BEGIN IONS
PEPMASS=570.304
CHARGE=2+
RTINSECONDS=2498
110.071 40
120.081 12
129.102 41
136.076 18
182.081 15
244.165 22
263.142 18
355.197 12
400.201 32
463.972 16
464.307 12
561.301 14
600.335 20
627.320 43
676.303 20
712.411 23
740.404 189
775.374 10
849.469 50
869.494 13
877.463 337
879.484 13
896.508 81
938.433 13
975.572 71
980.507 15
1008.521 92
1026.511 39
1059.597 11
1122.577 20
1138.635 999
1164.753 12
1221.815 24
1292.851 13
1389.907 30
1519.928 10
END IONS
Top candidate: REQNVLHML
Confidence: firm
Not ruled out: n/a
Modifications: none
Theoretical neutral mass: 1138.5917 Da
Matched intensity: 31%
Bonds covered: 3 of 8
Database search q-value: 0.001
Precursor neutral mass: 1138.593 Da
Stretches of unproven order: R1-V5, M8-L9
Annotation: 263.142 (y(2)), 400.201 (y(3)), 627.320 (b(5)), 740.404 (b(6)), 877.463 (b(7)), 712.411 (a(6)), 849.469 (a(7)), 561.301 (precursor-H2O 2+), 110.071 (Imm-H)

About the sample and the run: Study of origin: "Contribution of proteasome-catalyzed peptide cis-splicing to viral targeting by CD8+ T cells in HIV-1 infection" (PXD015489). The analysed material came from Homo sapiens. Recorded for this sample: strain: C8166; material: T cell line cells; treatment: uninfected; extract: HLA class I-bound peptides (W6/32 immunoprecipitation). The analysis was done without digesting the sample with a protease. Acquisition was done on Orbitrap Fusion Lumos.